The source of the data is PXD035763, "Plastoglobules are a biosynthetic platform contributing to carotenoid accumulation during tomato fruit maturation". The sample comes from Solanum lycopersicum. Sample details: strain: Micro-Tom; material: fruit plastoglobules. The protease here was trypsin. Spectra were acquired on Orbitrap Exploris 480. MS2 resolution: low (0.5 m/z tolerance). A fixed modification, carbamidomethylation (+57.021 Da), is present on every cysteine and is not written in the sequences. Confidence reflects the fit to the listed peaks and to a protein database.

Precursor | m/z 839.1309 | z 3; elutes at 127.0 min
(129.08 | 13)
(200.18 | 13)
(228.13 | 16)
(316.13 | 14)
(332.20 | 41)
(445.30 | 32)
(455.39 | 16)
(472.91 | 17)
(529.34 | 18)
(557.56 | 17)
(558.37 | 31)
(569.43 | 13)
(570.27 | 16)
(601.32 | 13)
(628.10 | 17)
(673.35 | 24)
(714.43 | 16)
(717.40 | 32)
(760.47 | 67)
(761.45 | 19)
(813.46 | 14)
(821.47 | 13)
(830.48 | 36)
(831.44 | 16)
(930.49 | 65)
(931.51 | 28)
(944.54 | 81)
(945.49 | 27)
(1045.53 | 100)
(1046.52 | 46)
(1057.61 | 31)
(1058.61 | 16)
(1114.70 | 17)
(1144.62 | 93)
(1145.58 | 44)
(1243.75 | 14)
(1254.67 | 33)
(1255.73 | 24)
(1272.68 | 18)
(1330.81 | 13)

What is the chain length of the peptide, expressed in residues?
It contains 24 residues.

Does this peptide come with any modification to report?
No reportable modification.

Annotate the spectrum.
332.20	y3+ +GQK
445.30	y4+ +L
558.37	y5+ +L
673.35	y6+ +D
760.47	y7+ +S
930.49	y9+ +GI
1045.53	y10+ +D
1144.62	y11+ +V
1243.75	y12+ +V
1330.81	y13+ +S
455.39	b4+
228.13	b4++
570.27	b5+ +D
717.40	b6+ +F
830.48	b7+ +I
944.54	b8+ +N
472.91	b8++
1057.61	b9+ +I
529.34	b9++
1114.70	b10+ +G
1272.68	b12+ +AS
129.08	y1-H2O+
1254.67	b12-H2O+
628.10	b12-H2O++
761.45	y7+ isotope
831.44	b7+ isotope
931.51	y9+ isotope
945.49	b8+ isotope
1046.52	y10+ isotope
1058.61	b9+ isotope
1145.58	y11+ isotope
1255.73	b12-H2O+ isotope

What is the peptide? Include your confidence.
KNVLDFINIGASVVDGISDLLGQK
Probability: 99%
Could also be: none close

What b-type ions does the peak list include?
b4, b5, b6, b7, b8, b9, b10 and b12.